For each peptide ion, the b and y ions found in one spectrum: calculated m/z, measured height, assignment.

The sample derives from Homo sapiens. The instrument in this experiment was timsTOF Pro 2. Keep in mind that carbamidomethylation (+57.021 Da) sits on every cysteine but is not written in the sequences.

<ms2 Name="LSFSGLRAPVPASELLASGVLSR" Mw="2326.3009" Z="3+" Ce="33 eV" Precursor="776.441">
<Mz>201.12 262.15 375.24 435.22 474.30 514.80 522.81 531.32 563.32 598.84 605.33 618.36 642.36 650.37 689.39 699.90 706.88 761.43 763.42 802.48 819.96 832.47 855.48 899.00 915.56 918.54 927.51 977.04 990.57 1028.59 1044.60 1064.10 1107.62 1131.64 1196.68 1202.67 1299.73 1495.85 1525.84 1638.92</Mz>
<I>23 10 9 8 7 14 39 46 16 25 8 100 8 19 84 3 22 13 40 46 24 15 20 8 7 13 18 7 19 43 9 7 23 7 18 13 7 9 7 8</I>
<annotation>"b_2" "y_2" "y_3" "b_4" "y_4" "b_10^2+" "y_10^2+" "y_5" "b_11^2+" "b_12^2+" "b_6" "y_6" "b_13^2+" "y_13^2+" "y_7" "y_14^2+" "b_14^2+" "b_7" "b_15^2+" "y_8" "b_16^2+" "b_8" "b_17^2+" "b_18^2+" "y_9" "y_18^2+" "b_19^2+" "b_20^2+" "y_20^2+" "b_10" "y_10" "y_21^2+" "y_22^2+" "y_11" "b_12" "y_12" "y_13" "y_15" "b_15" "b_16"</annotation>
</ms2>

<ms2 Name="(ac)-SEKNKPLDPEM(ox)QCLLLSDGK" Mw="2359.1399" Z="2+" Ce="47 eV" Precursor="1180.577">
<Mz>905.48 1033.53 1051.54 1180.57 1180.58</Mz>
<I>38 33 21 89 100</I>
<annotation>"y_8" "y_9" "b_9" "y_10" "b_10"</annotation>
</ms2>

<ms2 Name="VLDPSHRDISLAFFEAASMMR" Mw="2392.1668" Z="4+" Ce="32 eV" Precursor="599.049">
<Mz>328.19 437.20 517.27 524.23 560.79 595.27 617.33 652.85 666.31 799.92 942.42</Mz>
<I>13 64 100 12 51 71 52 57 46 59 45</I>
<annotation>"b_3" "y_3" "b_9^2+" "y_4" "b_10^2+" "y_5" "b_11^2+" "b_12^2+" "y_6" "b_14^2+" "y_8"</annotation>
</ms2>

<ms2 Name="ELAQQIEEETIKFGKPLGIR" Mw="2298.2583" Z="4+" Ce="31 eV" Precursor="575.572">
<Mz>345.22 444.28 508.32 555.36 570.29 615.39 679.91 683.46 740.48 744.43 808.95 887.55 929.53 1015.64</Mz>
<I>22 48 73 98 29 21 44 40 57 100 24 27 56 10</I>
<annotation>"y_3" "y_8^2+" "y_9^2+" "y_5" "b_5" "y_11^2+" "y_12^2+" "y_6" "y_7" "y_13^2+" "y_14^2+" "y_8" "y_16^2+" "y_9"</annotation>
</ms2>

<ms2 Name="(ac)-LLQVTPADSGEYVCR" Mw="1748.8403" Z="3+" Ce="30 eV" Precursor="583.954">
<Mz>335.15 434.22 577.25 597.28 726.32 783.35 870.38 985.40 1056.44 1316.64</Mz>
<I>26 77 42 98 100 74 40 25 38 25</I>
<annotation>"y_2" "y_3" "y_10^2+" "y_4" "y_5" "y_6" "y_7" "y_8" "y_9" "b_12"</annotation>
</ms2>

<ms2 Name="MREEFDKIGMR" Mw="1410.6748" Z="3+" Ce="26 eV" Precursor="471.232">
<Mz>288.15 306.16 363.18 417.19 433.73 476.26 546.23 553.77 604.36 693.30 719.39 808.33 936.42</Mz>
<I>9 50 51 25 30 52 100 41 26 72 38 40 39</I>
<annotation>"b_2" "y_2" "y_3" "b_3" "y_7^2+" "y_4" "b_4" "b_9^2+" "y_5" "b_5" "y_6" "b_6" "b_7"</annotation>
</ms2>

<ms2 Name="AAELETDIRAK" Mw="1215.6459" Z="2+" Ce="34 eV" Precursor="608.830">
<Mz>272.12 374.25 385.21 487.34 602.36 615.30 703.41 832.45 945.54 1074.58</Mz>
<I>66 23 48 56 71 29 100 44 9 48</I>
<annotation>"b_3" "y_3" "b_4" "y_4" "y_5" "b_6" "y_6" "y_7" "y_8" "y_9"</annotation>
</ms2>

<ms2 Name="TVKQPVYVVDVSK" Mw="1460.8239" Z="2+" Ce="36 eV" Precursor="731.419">
<Mz>201.12 234.14 329.22 333.21 448.24 457.28 547.31 554.33 646.38 653.40 809.44 816.46 908.51 1005.56 1129.63 1133.62 1261.72</Mz>
<I>8 27 15 31 42 100 65 15 10 31 15 8 8 63 14 29 16</I>
<annotation>"b_2" "y_2" "b_3" "y_3" "y_4" "b_4" "y_5" "b_5" "y_6" "b_6" "y_7" "b_7" "y_8" "y_9" "b_10" "y_10" "y_11"</annotation>
</ms2>

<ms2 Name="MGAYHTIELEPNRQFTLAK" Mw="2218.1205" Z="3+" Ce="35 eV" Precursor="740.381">
<Mz>260.11 331.23 423.17 452.21 508.75 537.81 560.23 602.33 658.87 661.28 723.39 774.36 779.93 820.90 830.46 898.99 903.40 944.95 977.55 980.52 1001.50 1016.04 1016.49 1037.01 1044.55 1074.61 1145.53 1659.91</Mz>
<I>48 25 59 27 92 35 41 20 45 11 55 21 49 25 100 21 9 47 20 25 18 51 42 9 24 35 21 23</I>
<annotation>"b_3" "y_3" "b_4" "b_8^2+" "b_9^2+" "y_9^2+" "b_5" "y_10^2+" "y_11^2+" "b_6" "y_12^2+" "b_7" "y_13^2+" "b_14^2+" "y_14^2+" "y_15^2+" "b_8" "b_16^2+" "y_8" "y_16^2+" "b_17^2+" "y_17^2+" "b_9" "b_18^2+" "y_18^2+" "y_9" "b_10" "y_14"</annotation>
</ms2>